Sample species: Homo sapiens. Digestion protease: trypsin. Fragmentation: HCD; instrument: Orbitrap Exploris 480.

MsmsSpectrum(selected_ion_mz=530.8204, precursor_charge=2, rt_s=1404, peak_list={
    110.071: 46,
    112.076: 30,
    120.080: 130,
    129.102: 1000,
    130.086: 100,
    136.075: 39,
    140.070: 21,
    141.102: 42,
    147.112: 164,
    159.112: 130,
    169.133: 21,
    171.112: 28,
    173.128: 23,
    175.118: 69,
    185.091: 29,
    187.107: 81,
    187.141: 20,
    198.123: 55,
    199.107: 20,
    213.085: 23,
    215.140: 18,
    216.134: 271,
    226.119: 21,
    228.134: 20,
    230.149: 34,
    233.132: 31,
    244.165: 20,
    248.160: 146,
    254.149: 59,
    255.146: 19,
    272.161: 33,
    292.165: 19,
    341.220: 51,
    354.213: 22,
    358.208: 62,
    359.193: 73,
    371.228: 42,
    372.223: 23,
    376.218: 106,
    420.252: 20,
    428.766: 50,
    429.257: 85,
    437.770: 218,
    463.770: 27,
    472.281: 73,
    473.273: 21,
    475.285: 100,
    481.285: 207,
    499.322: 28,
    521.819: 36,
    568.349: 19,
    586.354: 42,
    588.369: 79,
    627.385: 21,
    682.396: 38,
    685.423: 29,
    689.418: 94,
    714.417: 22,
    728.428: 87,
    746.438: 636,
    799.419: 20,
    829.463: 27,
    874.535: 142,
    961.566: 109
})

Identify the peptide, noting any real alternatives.
VSKGTLVQTK - confident

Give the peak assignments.
129.102 is y1-H2O; 746.438 is y7; 216.134 is internal-SK; 437.770 is y8++; 481.285 is y9++; 147.112 is y1; 248.160 is y2; 874.535 is y8; 159.112 is a2; 961.566 is y9; 376.218 is y3; 130.086 is y1-NH3; 475.285 is y4; 689.418 is y6; 728.428 is y7-H2O; 429.257 is y8-NH3++; 187.107 is b2; 588.369 is y5; 472.281 is y9-H2O++; 359.193 is y3-NH3; 358.208 is y3-H2O; 254.149 is internal-GTL-H2O; 198.123 is internal-SK-H2O; 341.220 is internal-LVQ; 428.766 is y8-H2O++; 586.354 is b6; 371.228 is internal-GTLV; 521.819 is parent-H2O++; 230.149 is y2-H2O; 272.161 is internal-GTL; 685.423 is b7; 372.223 is b4; 354.213 is b4-H2O; 473.273 is b5; 228.134 is b5-H2O++; 187.141 is internal-TL-CO; 568.349 is b6-H2O; 215.140 is internal-TL

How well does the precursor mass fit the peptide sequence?
The calculated m/z is 530.8217, so the error is -2.4 ppm.